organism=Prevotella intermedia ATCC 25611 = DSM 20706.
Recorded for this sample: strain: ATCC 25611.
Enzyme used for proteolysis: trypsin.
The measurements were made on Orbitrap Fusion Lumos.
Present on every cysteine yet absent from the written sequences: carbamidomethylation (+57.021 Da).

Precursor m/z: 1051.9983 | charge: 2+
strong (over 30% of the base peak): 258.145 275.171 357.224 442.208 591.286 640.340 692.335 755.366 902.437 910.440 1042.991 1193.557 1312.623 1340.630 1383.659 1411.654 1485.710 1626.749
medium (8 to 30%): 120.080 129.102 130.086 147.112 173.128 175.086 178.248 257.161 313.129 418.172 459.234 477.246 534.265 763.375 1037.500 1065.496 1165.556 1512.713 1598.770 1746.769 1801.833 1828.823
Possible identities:
1. TVRPADDFYQFATGGW(+15.99)QK (prob. 0.90)
Molecular formula: C96H135N25O29
Monoisotopic mass: 2101.9858 Da
Explained intensity: 86%
Neutral mass: 2101.982 Da
Matched peaks: 120.080 immonium F, 129.102 y1-H2O+, 130.086 y1-NH3+, 147.112 y1+, 173.128 a2+, 257.161 y2-H2O+, 258.145 y2-NH3+, 275.171 y2+, 357.224 b3+, 418.172 int(TGGW(+15.99)), 459.234 y3-H2O+, 477.246 y3+, 534.265 y4+, 591.286 y5+, 640.340 b6+, 692.335 y6+, 755.366 b7+, 763.375 y7+, 902.437 b8+, 910.440 y8+, 1037.500 a9+, 1042.991 p-H2O++, 1065.496 b9+, 1165.556 a10+, 1193.557 b10+, 1312.623 a11+, 1340.630 b11+, 1383.659 a12+, 1411.654 b12+, 1512.713 b13+, 1626.749 b15+, 1746.769 y15+, 1828.823 b16+